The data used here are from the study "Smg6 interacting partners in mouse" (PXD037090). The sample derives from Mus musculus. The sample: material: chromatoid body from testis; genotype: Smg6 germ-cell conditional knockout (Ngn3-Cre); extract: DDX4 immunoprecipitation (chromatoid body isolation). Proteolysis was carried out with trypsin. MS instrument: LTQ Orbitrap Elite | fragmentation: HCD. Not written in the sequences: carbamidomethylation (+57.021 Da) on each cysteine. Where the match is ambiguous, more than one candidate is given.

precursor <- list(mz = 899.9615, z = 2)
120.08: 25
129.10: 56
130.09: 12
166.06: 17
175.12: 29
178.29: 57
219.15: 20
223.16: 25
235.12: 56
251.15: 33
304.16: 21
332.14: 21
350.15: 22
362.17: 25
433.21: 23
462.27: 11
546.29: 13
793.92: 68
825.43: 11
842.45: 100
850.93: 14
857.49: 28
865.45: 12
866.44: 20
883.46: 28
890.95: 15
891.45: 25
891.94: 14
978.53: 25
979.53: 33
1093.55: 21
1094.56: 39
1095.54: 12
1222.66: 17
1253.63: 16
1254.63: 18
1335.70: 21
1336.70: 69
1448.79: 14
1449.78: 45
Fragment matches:
ion	m/z
y1 +R	175.12
y2 +E	304.16
y3 +E	433.21
y4 +L	546.29
y7 +AFT	865.45
y8 +L	978.53
y9 +D	1093.55
y11 +NK	1335.70
y12 +L	1448.79
b3 +DPH	350.15
b3-H2O	332.14
precursor-NH3++	890.95
imm. F	120.08
precursor-NH3++ iso1	891.45
y8 iso1	979.53
y9 iso1	1094.56
y11 iso1	1336.70
y12 iso1	1449.78
Possible identities:
  DPHLNKDLAFTLEER as its M+1 isotope 90%
Modified residues: none | Chemical formula: C79H124N22O26 | Calculated mass: 1796.9057 Da | Intensity explained: 42% | Bonds covered: 9 of 14 | Order not shown by the fragments: D1-H3, N5-K6, A9-T11